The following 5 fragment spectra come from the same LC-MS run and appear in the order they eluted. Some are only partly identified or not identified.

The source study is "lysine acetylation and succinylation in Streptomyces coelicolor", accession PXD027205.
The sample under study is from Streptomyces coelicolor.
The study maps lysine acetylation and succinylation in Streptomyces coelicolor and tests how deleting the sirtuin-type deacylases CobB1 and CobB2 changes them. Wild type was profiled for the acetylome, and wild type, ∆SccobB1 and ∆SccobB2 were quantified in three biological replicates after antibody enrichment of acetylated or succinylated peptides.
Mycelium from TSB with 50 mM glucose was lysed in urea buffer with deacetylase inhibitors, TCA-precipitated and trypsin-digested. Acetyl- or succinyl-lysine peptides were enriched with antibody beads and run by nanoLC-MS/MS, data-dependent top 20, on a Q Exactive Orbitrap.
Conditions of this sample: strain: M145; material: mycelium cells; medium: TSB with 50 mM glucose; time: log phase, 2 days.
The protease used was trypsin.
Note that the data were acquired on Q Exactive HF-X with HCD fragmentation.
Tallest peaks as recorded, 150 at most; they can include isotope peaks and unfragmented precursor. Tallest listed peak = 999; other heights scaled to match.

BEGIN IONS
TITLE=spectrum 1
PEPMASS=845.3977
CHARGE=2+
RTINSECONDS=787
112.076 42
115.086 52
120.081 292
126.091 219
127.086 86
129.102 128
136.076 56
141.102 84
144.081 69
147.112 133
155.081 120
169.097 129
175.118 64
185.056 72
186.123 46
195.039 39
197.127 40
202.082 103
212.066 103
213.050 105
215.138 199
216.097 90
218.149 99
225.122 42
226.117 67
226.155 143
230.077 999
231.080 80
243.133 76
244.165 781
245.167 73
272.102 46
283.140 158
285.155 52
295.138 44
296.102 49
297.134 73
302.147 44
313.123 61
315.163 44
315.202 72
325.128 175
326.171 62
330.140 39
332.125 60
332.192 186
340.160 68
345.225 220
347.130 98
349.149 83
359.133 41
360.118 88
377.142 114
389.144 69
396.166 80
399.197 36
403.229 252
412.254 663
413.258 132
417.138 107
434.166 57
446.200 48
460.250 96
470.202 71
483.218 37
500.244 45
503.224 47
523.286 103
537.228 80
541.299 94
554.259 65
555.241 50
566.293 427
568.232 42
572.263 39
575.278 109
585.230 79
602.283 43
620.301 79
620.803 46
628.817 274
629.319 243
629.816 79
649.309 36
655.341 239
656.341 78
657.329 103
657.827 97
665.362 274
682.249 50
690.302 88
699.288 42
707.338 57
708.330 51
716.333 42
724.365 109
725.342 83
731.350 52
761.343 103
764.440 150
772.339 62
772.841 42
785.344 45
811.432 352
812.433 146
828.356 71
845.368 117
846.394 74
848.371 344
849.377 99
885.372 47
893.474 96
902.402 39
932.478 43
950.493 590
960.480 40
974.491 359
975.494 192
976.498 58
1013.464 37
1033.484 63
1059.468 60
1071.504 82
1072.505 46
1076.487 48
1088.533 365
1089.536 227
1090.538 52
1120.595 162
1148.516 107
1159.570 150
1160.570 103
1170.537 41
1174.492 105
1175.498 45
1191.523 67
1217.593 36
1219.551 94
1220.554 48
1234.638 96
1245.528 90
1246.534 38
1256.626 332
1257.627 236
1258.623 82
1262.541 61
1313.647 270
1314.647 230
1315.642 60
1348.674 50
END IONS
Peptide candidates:
* DNFGPANYK(+27.99)NEPAPK (probable)
Theoretical neutral mass: 1688.7794 Da; Taxon: Streptomyces coelicolor; Neutral mass: 1688.781 Da
Labelled peaks: 120.081 is F immonium; 127.086 is int GP-CO; 129.102 is y1-H2O+; 136.076 is Y immonium; 141.102 is int PA-CO; 147.112 is y1+; 155.081 is int GP; 169.097 is int PA; 202.082 is a2+; 212.066 is b2-H2O+; 213.050 is b2-NH3+; 226.117 is int GPA; 226.155 is y2-H2O+; 230.077 is b2+; 231.080 is b2+ isotope; 244.165 is y2+; 245.167 is y2+ isotope; 283.140 is int PAN; 302.147 is int FGP; 315.202 is y3+; 340.160 is int GPAN; 349.149 is a3+; 359.133 is b3-H2O+; 360.118 is b3-NH3+; 377.142 is b3+; 412.254 is y4+; 413.258 is y4+ isotope; 417.138 is b4-NH3+; 434.166 is b4+; 446.200 is int PANY; 523.286 is y5-H2O+; 541.299 is y5+; 585.230 is b6-NH3+; 620.301 is y11-NH3++; 620.803 is y11-NH3++ isotope; 628.817 is y11++; 629.319 is y11++ isotope; 629.816 is y11++ 2nd isotope; 655.341 is y6+; 656.341 is y6+ isotope; 657.329 is y12++; 657.827 is y12++ isotope; 716.333 is int PANYK(+27.99)N; 772.339 is b14++; 772.841 is b14++ isotope; 811.432 is y7+; 812.433 is y7+ isotope; 974.491 is y8+; 975.494 is y8+ isotope; 976.498 is y8+ 2nd isotope; 1071.504 is y9-NH3+; 1072.505 is y9-NH3+ isotope; 1088.533 is y9+; 1089.536 is y9+ isotope; 1090.538 is y9+ 2nd isotope; 1159.570 is y10+; 1160.570 is y10+ isotope; 1256.626 is y11+; 1257.627 is y11+ isotope; 1258.623 is y11+ 2nd isotope; 1313.647 is y12+; 1314.647 is y12+ isotope; 1315.642 is y12+ 2nd isotope

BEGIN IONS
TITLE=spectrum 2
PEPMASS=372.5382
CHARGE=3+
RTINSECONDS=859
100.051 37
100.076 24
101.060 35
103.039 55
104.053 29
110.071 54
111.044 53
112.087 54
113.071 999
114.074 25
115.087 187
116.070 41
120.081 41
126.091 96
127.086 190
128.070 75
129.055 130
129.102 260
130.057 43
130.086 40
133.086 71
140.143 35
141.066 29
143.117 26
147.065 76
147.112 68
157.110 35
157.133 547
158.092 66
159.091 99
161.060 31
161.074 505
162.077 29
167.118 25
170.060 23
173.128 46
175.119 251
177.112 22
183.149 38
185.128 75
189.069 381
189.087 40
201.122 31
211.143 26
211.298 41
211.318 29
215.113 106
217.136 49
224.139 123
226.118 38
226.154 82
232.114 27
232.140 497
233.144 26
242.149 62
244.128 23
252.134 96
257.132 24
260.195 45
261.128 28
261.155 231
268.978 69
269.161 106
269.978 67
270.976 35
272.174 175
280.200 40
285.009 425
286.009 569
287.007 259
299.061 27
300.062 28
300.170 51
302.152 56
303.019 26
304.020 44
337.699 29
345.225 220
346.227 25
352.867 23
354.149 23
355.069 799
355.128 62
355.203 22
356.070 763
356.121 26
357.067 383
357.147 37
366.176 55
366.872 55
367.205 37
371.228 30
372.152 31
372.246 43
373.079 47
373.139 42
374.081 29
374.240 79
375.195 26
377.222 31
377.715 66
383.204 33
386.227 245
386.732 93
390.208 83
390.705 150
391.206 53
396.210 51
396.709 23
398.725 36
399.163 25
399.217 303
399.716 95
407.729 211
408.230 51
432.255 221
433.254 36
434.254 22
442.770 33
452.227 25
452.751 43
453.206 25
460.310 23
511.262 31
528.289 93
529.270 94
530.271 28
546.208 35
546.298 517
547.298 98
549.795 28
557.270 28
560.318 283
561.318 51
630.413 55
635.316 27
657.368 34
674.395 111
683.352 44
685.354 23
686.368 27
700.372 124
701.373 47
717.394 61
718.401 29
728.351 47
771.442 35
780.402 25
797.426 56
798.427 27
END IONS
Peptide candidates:
* GMLPK(+42.01)NSLGR with an M+1 precursor (likely)
* (+42.01)-GMLPKNSLGR with an M+1 precursor (unlikely)
The fragments leave the site open.
Taxon: Streptomyces coelicolor; Neutral mass: 1114.593 Da (M+1 peak)
Labelled peaks under the best match: 104.053 is M immonium; 112.087 is R-NH3 immonium; 126.091 is K(ac)-NH3 immonium; 143.117 is K(ac) immonium; 157.110 is y1-H2O+; 158.092 is y1-NH3+; 161.074 is a2+; 162.077 is a2+ isotope; 175.119 is y1+; 189.069 is b2+; 215.113 is y2-NH3+; 232.140 is y2+; 233.144 is y2+ isotope; 302.152 is b3+; 345.225 is y3+; 346.227 is y3+ isotope; 432.255 is y4+; 433.254 is y4+ isotope; 434.254 is y4+ 2nd isotope; 528.289 is y5-H2O+; 529.270 is y5-NH3+; 530.271 is y5-NH3+ isotope; 546.298 is y5+; 547.298 is y5+ isotope; 683.352 is b6+

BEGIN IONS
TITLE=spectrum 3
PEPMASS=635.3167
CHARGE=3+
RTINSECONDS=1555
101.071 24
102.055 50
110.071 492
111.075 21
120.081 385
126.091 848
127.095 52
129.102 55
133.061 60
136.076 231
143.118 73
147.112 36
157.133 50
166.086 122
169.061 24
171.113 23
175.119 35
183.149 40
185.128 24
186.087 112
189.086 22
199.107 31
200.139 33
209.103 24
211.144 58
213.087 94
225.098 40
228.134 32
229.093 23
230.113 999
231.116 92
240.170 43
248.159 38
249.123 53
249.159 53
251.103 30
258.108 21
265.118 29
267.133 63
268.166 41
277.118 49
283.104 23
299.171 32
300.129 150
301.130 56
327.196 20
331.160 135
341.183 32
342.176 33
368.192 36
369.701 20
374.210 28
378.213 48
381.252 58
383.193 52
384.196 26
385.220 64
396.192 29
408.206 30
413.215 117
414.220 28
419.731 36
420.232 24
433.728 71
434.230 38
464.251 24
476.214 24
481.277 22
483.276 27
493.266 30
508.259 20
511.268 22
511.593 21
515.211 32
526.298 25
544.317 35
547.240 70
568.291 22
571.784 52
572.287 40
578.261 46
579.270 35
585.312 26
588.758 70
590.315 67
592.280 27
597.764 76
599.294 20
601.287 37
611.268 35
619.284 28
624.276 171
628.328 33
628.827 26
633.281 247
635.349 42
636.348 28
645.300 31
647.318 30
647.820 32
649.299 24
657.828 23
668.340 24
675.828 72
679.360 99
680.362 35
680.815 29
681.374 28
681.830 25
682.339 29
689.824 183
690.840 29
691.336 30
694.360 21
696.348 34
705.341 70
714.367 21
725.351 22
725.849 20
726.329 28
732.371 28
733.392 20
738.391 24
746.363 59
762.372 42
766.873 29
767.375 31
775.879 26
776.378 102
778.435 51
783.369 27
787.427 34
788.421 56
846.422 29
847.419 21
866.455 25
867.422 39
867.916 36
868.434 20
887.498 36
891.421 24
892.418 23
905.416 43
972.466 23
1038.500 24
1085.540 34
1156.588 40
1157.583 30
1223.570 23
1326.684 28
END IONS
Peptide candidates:
* K(+42.01)PLYHGQFELAHSSTF (confident)
Theoretical neutral mass: 1902.9264 Da; Taxon: Streptomyces coelicolor; Neutral mass: 1902.928 Da
Labelled peaks: 101.071 is Q immonium; 102.055 is E immonium; 110.071 is H immonium; 111.075 is H immonium isotope; 120.081 is F immonium; 126.091 is K(ac)-NH3 immonium; 127.095 is K(ac)-NH3 immonium isotope; 136.076 is Y immonium; 143.118 is a1+; 166.086 is y1+; 240.170 is a2+; 249.123 is y2-H2O+; 267.133 is y2+; 268.166 is b2+; 341.183 is b5++; 369.701 is b6++; 374.210 is int PLY; 381.252 is b3+; 433.728 is b7++; 434.230 is b7++ isotope; 511.268 is int PLYH; 526.298 is b4-H2O+; 544.317 is b4+; 568.291 is int PLYHG; 571.784 is b9++; 572.287 is b9++ isotope; 578.261 is y5+; 628.328 is b10++; 628.827 is b10++ isotope; 649.299 is y6+; 680.815 is y12++; 696.348 is int PLYHGQ; 732.371 is b12++; 738.391 is b6+; 762.372 is y7+; 766.873 is b13-H2O++; 767.375 is b13-NH3++; 775.879 is b13++; 866.455 is b7+; 867.422 is y15++; 867.916 is y15++ isotope; 891.421 is y8+; 892.418 is y8+ isotope; 1038.500 is y9+; 1223.570 is y11+; 1326.684 is b11+

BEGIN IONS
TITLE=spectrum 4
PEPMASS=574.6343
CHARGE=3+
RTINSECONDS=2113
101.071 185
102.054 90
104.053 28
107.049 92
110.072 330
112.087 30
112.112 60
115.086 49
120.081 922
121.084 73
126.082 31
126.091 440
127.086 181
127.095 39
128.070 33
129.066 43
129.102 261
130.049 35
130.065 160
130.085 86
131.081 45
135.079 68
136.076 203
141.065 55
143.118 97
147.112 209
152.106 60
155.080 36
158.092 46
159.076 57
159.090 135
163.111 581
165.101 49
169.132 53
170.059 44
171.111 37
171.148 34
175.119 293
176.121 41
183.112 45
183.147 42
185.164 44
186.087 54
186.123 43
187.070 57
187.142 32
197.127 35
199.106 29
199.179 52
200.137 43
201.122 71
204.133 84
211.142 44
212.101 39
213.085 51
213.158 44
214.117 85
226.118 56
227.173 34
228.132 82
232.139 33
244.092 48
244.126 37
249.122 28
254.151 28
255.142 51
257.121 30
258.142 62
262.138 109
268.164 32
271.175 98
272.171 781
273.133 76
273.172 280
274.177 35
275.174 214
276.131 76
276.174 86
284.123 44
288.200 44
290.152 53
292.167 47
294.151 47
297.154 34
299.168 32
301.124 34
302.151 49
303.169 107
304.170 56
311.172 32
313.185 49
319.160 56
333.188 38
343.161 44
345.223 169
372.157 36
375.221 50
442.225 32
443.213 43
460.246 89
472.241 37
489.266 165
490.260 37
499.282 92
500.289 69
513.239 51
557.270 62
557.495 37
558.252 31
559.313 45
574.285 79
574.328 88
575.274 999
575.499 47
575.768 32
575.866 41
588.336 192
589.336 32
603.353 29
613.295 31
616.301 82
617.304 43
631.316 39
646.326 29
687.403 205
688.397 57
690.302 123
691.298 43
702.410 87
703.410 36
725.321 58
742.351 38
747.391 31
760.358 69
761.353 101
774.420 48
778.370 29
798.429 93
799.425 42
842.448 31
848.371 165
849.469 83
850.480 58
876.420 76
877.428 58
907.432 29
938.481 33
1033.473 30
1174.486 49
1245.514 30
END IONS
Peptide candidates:
* NPFK(+43.01)TEFQVVNLDK (probable)
Theoretical neutral mass: 1720.8784 Da; Taxon: Streptomyces coelicolor; Neutral mass: 1720.881 Da
Labelled peaks: 101.071 is Q immonium; 102.054 is E immonium; 120.081 is F immonium; 121.084 is F immonium isotope; 129.102 is y1-H2O+; 130.085 is y1-NH3+; 147.112 is y1+; 212.101 is b2+; 244.126 is y2-H2O+; 257.121 is b4-NH3++; 262.138 is y2+; 313.185 is int VVN; 343.161 is int NLD; 375.221 is y3+; 442.225 is int VNLD; 472.241 is y4-NH3+; 489.266 is y4+; 513.239 is b4-NH3+; 588.336 is y5+; 589.336 is y5+ isotope; 631.316 is b5+; 687.403 is y6+; 742.351 is b6-H2O+; 747.391 is y12-NH3++; 760.358 is b6+; 798.429 is y7-NH3+; 799.425 is y7-NH3+ isotope; 907.432 is b7+

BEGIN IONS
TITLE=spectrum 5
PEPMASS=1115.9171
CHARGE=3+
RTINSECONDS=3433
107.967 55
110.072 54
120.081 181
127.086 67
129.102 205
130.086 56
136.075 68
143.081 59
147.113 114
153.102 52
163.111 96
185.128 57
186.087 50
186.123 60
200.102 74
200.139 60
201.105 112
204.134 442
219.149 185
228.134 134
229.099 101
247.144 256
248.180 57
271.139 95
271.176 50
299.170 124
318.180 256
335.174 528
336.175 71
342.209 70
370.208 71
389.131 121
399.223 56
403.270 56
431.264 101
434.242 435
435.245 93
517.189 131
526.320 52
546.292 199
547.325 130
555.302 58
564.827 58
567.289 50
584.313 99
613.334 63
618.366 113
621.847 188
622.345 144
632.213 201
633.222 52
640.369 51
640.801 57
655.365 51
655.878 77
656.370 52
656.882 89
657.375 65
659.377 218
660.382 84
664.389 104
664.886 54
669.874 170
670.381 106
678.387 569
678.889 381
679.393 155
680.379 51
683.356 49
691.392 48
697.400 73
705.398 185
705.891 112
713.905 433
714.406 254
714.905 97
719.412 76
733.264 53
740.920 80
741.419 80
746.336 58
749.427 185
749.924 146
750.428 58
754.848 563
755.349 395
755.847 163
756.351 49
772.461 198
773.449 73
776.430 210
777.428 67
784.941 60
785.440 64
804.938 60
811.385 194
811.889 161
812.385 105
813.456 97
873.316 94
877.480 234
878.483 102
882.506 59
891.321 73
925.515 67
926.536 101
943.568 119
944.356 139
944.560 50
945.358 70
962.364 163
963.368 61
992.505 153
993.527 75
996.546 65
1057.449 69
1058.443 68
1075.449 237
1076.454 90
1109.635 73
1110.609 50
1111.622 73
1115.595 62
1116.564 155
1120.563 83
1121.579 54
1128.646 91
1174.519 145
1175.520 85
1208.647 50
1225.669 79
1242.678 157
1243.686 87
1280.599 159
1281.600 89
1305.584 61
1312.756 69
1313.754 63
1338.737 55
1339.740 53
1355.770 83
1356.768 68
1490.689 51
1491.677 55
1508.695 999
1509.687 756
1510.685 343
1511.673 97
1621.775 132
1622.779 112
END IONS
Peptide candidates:
* FVALDLLK(+43.01)NANIAAAGVLPMC(+57.02)QDTGTAIVMGK (probable)
Theoretical neutral mass: 3344.7295 Da; Taxon: Streptomyces coelicolor; Neutral mass: 3344.729 Da
Labelled peaks: 120.081 is F immonium; 129.102 is y1-H2O+; 130.086 is y1-NH3+; 143.081 is int AA; 147.113 is y1+; 185.128 is int AL; 186.087 is int NA; 186.123 is y2-H2O+; 200.102 is int AAG; 200.139 is int NI-CO; 201.105 is int PM-CO; 204.134 is y2+; 219.149 is a2+; 228.134 is int NI; 229.099 is int PM; 247.144 is b2+; 271.139 is int AAAG; 299.170 is int ANI; 318.180 is b3+; 335.174 is y3+; 336.175 is y3+ isotope; 370.208 is int ANIA; 389.131 is int PMC(+57.02); 399.223 is int VALD; 403.270 is a4+; 431.264 is b4+; 434.242 is y4+; 435.245 is y4+ isotope; 517.189 is int PMC(+57.02)Q; 546.292 is b5+; 547.325 is y5+; 564.827 is b10++; 613.334 is b11-NH3++; 618.366 is y6+; 621.847 is b11++; 622.345 is b11++ isotope; 632.213 is int PMC(+57.02)QD; 633.222 is int PMC(+57.02)QD isotope; 640.801 is y12++; 659.377 is b6+; 660.382 is b6+ isotope; 669.874 is b12-NH3++; 670.381 is b12-NH3++ isotope; 678.387 is b12++; 678.889 is b12++ isotope; 679.393 is b12++ 2nd isotope; 705.398 is b13-NH3++; 713.905 is b13++; 714.406 is b13++ isotope; 714.905 is b13++ 2nd isotope; 719.412 is y7+; 733.264 is int PMC(+57.02)QDT; 740.920 is b14-NH3++; 741.419 is b14-NH3++ isotope; 746.336 is y14-NH3++; 749.427 is b14++; 749.924 is b14++ isotope; 750.428 is b14++ 2nd isotope; 754.848 is y14++; 755.349 is y14++ isotope; 755.847 is y14++ 2nd isotope; 756.351 is y14++ 3rd isotope; 772.461 is b7+; 776.430 is y8+; 777.428 is y8+ isotope; 784.941 is b15++; 785.440 is b15++ isotope; 804.938 is b16-NH3++; 811.385 is y15++; 811.889 is y15++ isotope; 812.385 is y15++ 2nd isotope; 813.456 is b16++; 877.480 is y9+; 878.483 is y9+ isotope; 926.536 is b8-NH3+; 943.568 is b8+; 992.505 is y10+; 1111.622 is b10-NH3+; 1120.563 is y11+; 1128.646 is b10+; 1225.669 is b11-NH3+; 1242.678 is b11+; 1243.686 is b11+ isotope; 1280.599 is y12+; 1281.600 is y12+ isotope; 1338.737 is b12-NH3+; 1339.740 is b12-NH3+ isotope; 1355.770 is b12+; 1356.768 is b12+ isotope; 1490.689 is y14-H2O+; 1491.677 is y14-NH3+; 1508.695 is y14+; 1509.687 is y14+ isotope; 1510.685 is y14+ 2nd isotope; 1621.775 is y15+; 1622.779 is y15+ isotope